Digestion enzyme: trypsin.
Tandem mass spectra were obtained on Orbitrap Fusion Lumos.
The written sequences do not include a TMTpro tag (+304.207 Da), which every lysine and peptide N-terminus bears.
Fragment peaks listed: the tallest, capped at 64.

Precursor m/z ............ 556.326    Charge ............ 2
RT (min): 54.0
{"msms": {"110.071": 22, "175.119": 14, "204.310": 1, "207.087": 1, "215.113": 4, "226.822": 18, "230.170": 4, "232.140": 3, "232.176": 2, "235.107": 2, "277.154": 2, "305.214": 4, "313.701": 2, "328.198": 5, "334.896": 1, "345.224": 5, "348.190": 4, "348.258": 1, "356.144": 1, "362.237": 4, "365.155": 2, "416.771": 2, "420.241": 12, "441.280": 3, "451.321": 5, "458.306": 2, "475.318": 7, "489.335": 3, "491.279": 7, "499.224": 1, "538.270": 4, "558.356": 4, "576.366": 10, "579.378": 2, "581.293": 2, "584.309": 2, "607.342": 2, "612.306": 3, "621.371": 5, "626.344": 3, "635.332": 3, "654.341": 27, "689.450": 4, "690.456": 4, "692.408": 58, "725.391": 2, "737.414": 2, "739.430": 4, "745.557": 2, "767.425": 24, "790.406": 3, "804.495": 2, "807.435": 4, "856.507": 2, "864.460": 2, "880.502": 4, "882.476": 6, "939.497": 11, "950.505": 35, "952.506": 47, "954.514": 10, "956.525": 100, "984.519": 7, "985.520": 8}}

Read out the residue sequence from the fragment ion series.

Precursor m/z = 556.326, charge = 2+, neutral mass = 1110.637 Da.

The y-ion series, read from the C-terminus, with a start of 19.018 (water plus a proton):
y1 175.119: +156.101 = R
y2 232.140: +57.021 = G
y3 345.224: +113.084 = L/I
y4 458.306: +113.082 = L/I
y5 621.371: +163.065 = Y
y6 692.408: +71.037 = A
Final y -> MH+: 419.24 = D with the terminal +304.21

b-ion series, N-terminus onward, starting at 1.007 (a proton):
b1 420.241: +419.234 = D with the terminal +304.21
b2 491.279: +71.038 = A
b3 654.341: +163.062 = Y
b4 767.425: +113.084 = L/I
b5 880.502: +113.077 = L/I
Step from the final b ion to the whole peptide (MH+ - H2O): 213.13 = a gap that could be G + R

Result: DAYLIGR, 1110.636 Da (calculated). Telling L from I takes more than these masses.

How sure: 0.99
What each peak is:
175.12	y1
215.11	y2-NH3
232.14	y2
305.21	intact tag
328.20	y3-NH3
345.22	y3
348.19	AYL internal
420.24	b1
441.28	y4-NH3
458.31	y4
491.28	b2
621.37	y5
626.34	a3
654.34	b3
692.41	y6
739.43	a4
767.43	b4
880.50	b5